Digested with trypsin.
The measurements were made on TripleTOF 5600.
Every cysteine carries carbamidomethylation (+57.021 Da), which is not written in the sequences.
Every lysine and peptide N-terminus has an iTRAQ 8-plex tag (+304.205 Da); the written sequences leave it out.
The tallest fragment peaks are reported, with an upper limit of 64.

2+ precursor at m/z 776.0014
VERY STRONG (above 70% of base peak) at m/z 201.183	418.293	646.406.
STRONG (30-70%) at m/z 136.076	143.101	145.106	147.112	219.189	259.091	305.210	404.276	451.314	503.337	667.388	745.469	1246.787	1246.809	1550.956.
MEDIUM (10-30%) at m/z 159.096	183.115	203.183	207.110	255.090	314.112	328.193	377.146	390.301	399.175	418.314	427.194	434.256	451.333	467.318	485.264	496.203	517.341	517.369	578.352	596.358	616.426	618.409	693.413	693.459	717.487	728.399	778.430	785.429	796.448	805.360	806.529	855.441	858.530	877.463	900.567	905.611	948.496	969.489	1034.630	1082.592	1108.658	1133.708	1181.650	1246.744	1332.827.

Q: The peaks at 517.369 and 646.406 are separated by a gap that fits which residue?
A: Between the peaks lies a gap of 129.037, matching glutamate (E), for which the residue mass is 129.043.

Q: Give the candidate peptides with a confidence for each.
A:
* IVEVLLEK, probability 99%

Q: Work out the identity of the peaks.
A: 418.293 = b(1), 646.406 = b(3), 451.314 = y(1), 745.469 = b(4), 305.210 = intact tag, 517.369 = b(2), 390.301 = a(1), 1133.708 = y(7), 618.409 = a(3), 1034.630 = y(6), 905.611 = y(5), 806.529 = y(4)

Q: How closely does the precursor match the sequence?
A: The calculated m/z is 776.0025, so the error is -1.4 ppm.

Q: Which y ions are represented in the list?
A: y1, y4, y5, y6 and y7.

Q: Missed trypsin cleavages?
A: None present.